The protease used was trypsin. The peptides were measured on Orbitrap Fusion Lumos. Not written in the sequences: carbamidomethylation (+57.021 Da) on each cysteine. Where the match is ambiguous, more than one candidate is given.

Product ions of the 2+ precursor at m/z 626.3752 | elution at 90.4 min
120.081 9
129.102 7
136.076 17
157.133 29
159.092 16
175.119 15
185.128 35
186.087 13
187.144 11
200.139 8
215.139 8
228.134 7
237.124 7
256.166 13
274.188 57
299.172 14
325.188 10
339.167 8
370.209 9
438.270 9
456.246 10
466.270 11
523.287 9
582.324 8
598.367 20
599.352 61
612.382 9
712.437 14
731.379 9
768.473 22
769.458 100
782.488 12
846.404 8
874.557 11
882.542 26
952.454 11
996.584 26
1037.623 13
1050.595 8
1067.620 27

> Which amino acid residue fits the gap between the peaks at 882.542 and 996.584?
That is a gap of 114.042, so it matches asparagine (N) (residue mass 114.043).

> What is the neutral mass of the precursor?
1250.736 Da [(m/z − 1.00728) × 2].

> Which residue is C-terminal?
Residue: arginine (R).

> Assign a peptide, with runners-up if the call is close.
ALANLGLPIN[+0.9840]VR
Match confidence: firm, 99%
Alternative assignments: none

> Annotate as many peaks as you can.
- 157.133: a(2)
- 175.119: y(1)
- 185.128: b(2)
- 186.087: int. AN
- 200.139: int. NL-CO
- 228.134: int. NL
- 256.166: b(3)
- 274.188: y(2)
- 299.172: int. LAN
- 370.209: b(4)
- 466.270: b(5)-NH3
- 523.287: b(6)-NH3
- 582.324: y(5)-NH3
- 599.352: y(5)
- 712.437: y(6)
- 769.458: y(7)
- 882.542: y(8)
- 996.584: y(9)
- 1050.595: y(10)-NH3
- 1067.620: y(10)